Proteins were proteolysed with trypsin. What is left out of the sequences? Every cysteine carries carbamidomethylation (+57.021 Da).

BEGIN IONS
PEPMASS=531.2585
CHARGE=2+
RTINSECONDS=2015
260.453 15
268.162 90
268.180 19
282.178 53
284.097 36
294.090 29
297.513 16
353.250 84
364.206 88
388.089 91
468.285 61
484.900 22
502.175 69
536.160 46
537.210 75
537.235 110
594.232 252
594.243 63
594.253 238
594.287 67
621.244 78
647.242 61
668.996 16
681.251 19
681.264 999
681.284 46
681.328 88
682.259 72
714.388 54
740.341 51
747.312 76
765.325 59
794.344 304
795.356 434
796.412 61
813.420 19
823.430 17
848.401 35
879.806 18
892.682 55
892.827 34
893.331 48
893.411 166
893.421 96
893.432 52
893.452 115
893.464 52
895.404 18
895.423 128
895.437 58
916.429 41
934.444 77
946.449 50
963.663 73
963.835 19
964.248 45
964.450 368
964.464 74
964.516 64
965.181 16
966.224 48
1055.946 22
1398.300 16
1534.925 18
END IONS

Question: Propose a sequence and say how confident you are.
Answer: PAVLSGY(+79.97)FK
Probability: 99%

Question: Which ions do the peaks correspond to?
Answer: 681.264 y(5), 964.450 y(8), 794.344 y(6), 594.232 y(4), 893.421 y(7), 388.089 internal SGY(+79.97), 268.162 b(3), 537.210 y(3), 468.285 b(5), 946.449 y(8)-H2O

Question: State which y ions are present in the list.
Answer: y3, y4, y5, y6, y7 and y8.

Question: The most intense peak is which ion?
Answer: You are looking at y(5) at m/z 681.264, which corresponds to the last 5 residues (SGYFK), charge 1+.